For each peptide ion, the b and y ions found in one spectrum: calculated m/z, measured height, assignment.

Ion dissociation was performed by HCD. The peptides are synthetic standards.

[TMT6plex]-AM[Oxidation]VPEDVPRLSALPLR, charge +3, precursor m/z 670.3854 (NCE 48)
BEGIN PEAKS
175.119 100% "y1"
288.203 3% "y2"
301.207 40% "b1"
385.256 23% "y3"
448.243 13% "b2"
463.301 2% "y8 2+"
498.340 4% "y4"
511.827 10% "y9 2+"
547.311 5% "b3"
561.361 32% "y10 2+"
569.377 5% "y5"
618.875 3% "y11 2+"
656.409 11% "y6"
731.922 4% "y13 2+"
769.493 11% "y7"
781.457 3% "y14 2+"
888.433 2% "b6"
END PEAKS

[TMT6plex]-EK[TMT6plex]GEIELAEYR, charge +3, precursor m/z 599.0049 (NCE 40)
BEGIN PEAKS
175.119 39% "y1"
338.182 77% "y2"
358.739 3% "b2 2+"
359.213 11% "b1"
387.250 5% "b3 2+"
451.771 43% "b4 2+"
467.225 3% "y3"
508.313 19% "b5 2+"
538.262 7% "y4"
572.834 100% "b6 2+"
629.376 43% "b7 2+"
651.346 18% "y5"
664.895 25% "b8 2+"
718.901 8% "y10 2+"
729.416 15% "b9 2+"
773.492 1% "b3"
780.389 9% "y6"
810.948 7% "b10 2+"
893.473 12% "y7"
902.535 4% "b4"
1015.619 3% "b5"
1022.515 2% "y8"
1079.537 11% "y9"
1144.661 6% "b6"
1257.745 1% "b7"
END PEAKS

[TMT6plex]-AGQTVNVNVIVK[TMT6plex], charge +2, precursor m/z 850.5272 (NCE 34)
BEGIN PEAKS
301.207 29% "b1"
358.229 15% "b2"
376.276 100% "y1"
475.344 67% "y2"
486.287 35% "b3"
587.335 34% "b4"
588.428 53% "y3"
686.403 43% "b5"
687.497 15% "y4"
800.446 44% "b6"
899.515 40% "b7"
1013.558 38% "b8"
1014.651 38% "y7"
1112.626 39% "b9"
1214.767 16% "y9"
1225.710 35% "b10"
1324.779 28% "b11"
1342.826 8% "y10"
1399.847 12% "y11"
END PEAKS

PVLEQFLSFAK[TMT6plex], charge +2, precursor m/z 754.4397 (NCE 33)
BEGIN PEAKS
197.128 62% "b2"
310.213 31% "b3"
376.276 65% "y1"
439.255 34% "b4"
447.313 41% "y2"
567.314 17% "b5"
594.381 35% "y3"
681.413 100% "y4"
714.382 19% "b6"
794.497 63% "y5"
941.566 43% "y6"
1069.624 17% "y7"
1198.667 16% "y8"
1311.751 7% "y9"
END PEAKS